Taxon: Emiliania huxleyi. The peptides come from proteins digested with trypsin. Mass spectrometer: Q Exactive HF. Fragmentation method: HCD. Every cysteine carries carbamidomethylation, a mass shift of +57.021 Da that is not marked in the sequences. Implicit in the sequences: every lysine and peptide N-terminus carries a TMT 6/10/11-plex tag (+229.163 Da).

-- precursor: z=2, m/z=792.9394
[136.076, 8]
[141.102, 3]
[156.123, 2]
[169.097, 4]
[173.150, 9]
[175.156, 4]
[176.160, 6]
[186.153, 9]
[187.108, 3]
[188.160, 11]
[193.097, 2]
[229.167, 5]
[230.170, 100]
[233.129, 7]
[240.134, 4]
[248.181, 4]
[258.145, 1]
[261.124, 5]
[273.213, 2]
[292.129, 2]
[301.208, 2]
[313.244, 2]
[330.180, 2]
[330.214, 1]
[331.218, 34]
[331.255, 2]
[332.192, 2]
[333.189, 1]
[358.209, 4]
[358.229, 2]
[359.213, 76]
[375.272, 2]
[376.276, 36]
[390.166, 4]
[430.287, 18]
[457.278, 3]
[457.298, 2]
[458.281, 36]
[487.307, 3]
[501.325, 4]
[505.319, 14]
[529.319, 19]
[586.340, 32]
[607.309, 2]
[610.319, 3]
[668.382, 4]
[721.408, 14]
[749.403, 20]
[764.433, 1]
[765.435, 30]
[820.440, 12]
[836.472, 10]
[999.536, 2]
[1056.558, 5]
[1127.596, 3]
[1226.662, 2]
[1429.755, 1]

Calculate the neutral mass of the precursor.
1583.864 Da, which is the difference m/z − 1.00728 multiplied by 2.

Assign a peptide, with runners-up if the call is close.
EVAGYAPYEK, 99%

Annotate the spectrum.
Imm-Y 136.08, internal AP-CO 141.10, internal AP 169.10, tag ion 230.17, internal PY-CO 233.13, internal PY 261.12, internal AGY 292.13, a1 331.22, b1 359.21, y1 376.28, internal PYE 390.17, a2 430.29, b2 458.28, y2-H2O 487.31, a3 501.33, y2 505.32, b3 529.32, b4 586.34, y3 668.38, a5 721.41, b5 749.40, y4 765.44, b6 820.44, y5 836.47, y6 999.54, y7 1056.56, y8 1127.60, y9 1226.66

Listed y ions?
y1, y2, y3, y4, y5, y6, y7, y8 and y9.

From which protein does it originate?
60S ribosomal protein L36 (EMIHUDRAFT_442529, R1D5U5), residues 60 to 69; the same sequence is also encoded elsewhere (other genes: 1).

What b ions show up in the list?
b1, b2, b3, b4, b5 and b6.